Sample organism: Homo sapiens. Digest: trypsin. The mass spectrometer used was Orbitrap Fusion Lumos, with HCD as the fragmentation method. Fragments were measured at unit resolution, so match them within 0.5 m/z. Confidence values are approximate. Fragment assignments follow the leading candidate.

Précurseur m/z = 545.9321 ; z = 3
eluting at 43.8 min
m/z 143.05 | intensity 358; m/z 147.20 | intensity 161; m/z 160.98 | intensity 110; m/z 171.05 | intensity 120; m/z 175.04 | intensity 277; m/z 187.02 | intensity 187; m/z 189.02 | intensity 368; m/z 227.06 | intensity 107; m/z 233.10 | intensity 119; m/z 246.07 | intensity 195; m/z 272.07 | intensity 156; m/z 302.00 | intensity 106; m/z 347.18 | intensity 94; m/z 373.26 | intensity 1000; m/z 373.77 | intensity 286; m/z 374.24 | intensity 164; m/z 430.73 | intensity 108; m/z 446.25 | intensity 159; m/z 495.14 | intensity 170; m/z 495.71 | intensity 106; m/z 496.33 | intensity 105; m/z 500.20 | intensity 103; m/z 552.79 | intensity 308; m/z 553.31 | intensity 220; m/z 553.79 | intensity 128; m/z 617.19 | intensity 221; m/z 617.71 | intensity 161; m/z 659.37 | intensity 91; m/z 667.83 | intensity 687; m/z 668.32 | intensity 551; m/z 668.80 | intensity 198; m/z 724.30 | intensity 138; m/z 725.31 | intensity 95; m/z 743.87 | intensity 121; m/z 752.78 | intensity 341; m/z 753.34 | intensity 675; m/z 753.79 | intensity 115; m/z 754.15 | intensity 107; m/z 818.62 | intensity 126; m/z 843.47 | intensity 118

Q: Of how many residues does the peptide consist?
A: 14 amino acid residues.

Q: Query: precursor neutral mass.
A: A neutral mass of 1634.774 Da follows from (m/z − 1.00728) × 3.

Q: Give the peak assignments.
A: 160.98 is a2, 171.05 is b2-H2O, 175.04 is y1, 189.02 is b2, 302.00 is b3, 373.26 is y6²⁺, 430.73 is y7²⁺, 446.25 is b8²⁺, 495.14 is y8²⁺, 552.79 is y9²⁺, 617.19 is y10²⁺, 667.83 is y11²⁺, 724.30 is y12²⁺, 753.34 is y13²⁺

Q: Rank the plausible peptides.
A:
1. MGLTEDEDVRAMLR, 0.99

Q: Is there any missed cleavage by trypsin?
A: Missed cleavage count: 1; located after R10.